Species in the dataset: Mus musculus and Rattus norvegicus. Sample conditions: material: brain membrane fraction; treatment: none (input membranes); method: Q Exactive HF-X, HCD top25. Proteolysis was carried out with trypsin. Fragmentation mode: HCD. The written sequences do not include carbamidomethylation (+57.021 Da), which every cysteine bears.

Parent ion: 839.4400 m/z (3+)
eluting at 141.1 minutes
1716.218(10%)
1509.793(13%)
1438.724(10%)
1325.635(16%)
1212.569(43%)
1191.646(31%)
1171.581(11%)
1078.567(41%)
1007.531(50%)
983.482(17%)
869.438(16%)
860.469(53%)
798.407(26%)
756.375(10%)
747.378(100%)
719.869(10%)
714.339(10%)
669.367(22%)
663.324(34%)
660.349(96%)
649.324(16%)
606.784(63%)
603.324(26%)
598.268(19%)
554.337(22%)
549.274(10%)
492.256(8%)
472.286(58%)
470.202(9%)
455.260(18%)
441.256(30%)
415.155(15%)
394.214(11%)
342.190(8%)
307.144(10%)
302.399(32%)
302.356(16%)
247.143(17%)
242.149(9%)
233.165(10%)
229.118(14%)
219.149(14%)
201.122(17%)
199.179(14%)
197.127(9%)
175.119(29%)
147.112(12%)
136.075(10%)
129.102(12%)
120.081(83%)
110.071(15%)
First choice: RNAVLDEANNDILAFLSGMPVTR
Chance of being right: 0.99
Modified residues: none
Precursor mass error: +5.1 ppm
Matched intensity: 82%
Bond coverage: 19 of 22
Precursor neutral mass: 2515.298 Da
Stretches of unproven order: R1-N2, P20-T22
Marked peaks: {"y7": 747.378, "y6": 660.349, "Imm-F": 120.081, "b11^2": 606.784, "y4": 472.286, "y8": 860.469, "y9": 1007.531, "b11": 1212.569, "y10": 1078.567, "b12^2": 663.324, "y11": 1191.646, "b4": 441.256, "y1": 175.119, "b7": 798.407, "y5": 603.324, "b6": 669.367, "b5": 554.337, "b11-NH3^2": 598.268, "y4-NH3": 455.260, "b9": 983.482, "int LS": 201.122, "b12": 1325.635, "b8": 869.438, "int ANND": 415.155, "int LD": 229.118, "b14": 1509.793, "b22^2": 1171.581, "b10^2": 549.274, "b13^2": 719.869, "b13": 1438.724, "b2^2": 136.075, "int PV": 197.127, "b3": 342.190, "b9^2": 492.256}